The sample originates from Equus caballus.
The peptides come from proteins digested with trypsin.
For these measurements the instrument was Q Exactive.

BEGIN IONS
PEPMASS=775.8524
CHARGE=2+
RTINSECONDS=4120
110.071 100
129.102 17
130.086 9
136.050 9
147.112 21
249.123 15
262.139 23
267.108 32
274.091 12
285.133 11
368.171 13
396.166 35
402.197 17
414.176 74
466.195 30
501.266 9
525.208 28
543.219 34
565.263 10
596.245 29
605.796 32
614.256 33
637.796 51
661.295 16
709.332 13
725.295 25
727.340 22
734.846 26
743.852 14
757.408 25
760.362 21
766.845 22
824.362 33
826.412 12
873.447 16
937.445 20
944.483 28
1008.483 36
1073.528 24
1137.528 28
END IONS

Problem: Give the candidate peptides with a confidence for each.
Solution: EFHEAIVC[+57.0215]VGM[+15.9949]DK, firm

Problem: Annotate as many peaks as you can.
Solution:
110.071	immonium H
129.102	y1-H2O
130.086	y1-NH3
147.112	y1
249.123	a2
262.139	y2
267.108	int HE
285.133	int FH
396.166	b3-H2O
402.197	y4-CH4SO
414.176	b3
466.195	y4
501.266	y5-CH4SO
525.208	b4-H2O
543.219	b4
565.263	y5
596.245	b5-H2O
605.796	y11-CH4SO++
614.256	b5
637.796	y11++
661.295	y6-CH4SO
709.332	b6-H2O
725.295	y6
727.340	b6
743.852	parent-CH4SO++
760.362	y7-CH4SO
766.845	parent-H2O++
824.362	y7
826.412	b7
873.447	y8-CH4SO
937.445	y8
944.483	y9-CH4SO
1008.483	y9
1073.528	y10-CH4SO
1137.528	y10